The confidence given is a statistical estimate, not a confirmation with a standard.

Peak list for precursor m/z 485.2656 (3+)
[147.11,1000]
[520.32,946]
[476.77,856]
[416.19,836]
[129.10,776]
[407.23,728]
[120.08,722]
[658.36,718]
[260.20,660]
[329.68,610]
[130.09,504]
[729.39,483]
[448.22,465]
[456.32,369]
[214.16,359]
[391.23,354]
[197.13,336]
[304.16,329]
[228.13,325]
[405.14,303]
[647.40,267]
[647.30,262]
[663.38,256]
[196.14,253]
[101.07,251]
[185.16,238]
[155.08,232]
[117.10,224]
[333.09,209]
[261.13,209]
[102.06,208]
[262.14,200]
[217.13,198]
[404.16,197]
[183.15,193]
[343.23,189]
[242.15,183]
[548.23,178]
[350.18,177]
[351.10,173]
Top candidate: VQLTTC[Trioxidation]IHHIIK
Confidence: speculative
Could also be: n/a
Neutral mass: 1452.775 Da
Assigned peaks: y1 = 147.11, y2 = 260.20, y5 = 647.40, b2 = 228.13, y1-H2O = 129.10, y1-NH3 = 130.09, immonium Q = 101.07

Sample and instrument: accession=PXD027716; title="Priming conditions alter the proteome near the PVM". Species of origin: Mus musculus. Sample conditions: strain: T. gondii ME49 expressing GFP and luciferase; material: bone marrow-derived dendritic cells; treatment: Toxoplasma gondii infection; time: 2 h post-infection. Proteolytic enzyme: trypsin. The peptide ions were fragmented by HCD; the mass spectrometer was Q Exactive HF.